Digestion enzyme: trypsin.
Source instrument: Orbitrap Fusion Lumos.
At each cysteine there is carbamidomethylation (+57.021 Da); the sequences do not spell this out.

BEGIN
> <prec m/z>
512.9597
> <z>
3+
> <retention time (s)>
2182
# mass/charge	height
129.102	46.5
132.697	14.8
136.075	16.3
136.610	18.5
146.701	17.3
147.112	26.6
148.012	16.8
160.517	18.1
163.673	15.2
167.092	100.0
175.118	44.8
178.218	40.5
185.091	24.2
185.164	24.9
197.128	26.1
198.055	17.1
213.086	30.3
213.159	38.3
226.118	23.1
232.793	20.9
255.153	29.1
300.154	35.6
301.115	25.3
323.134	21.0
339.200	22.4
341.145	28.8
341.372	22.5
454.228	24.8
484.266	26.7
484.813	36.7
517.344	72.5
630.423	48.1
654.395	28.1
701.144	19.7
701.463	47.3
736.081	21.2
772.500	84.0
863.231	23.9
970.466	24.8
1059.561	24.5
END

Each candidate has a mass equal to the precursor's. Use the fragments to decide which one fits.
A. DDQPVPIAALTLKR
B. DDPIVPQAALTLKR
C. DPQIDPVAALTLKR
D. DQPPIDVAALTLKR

Selected: C, DPQIDPVAALTLKR. Counting the matched b and y ions gives 5 for A, 5 for B, 9 for C and 6 for D.

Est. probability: 0.99
Assigned peaks:
175.118: y1+
185.091: a2+
213.086: b2+
323.134: b3-H2O+
339.200: internal PQI
341.145: b3+
454.228: b4+
484.813: y9++
517.344: y4+
630.423: y5+
701.463: y6+
772.500: y7+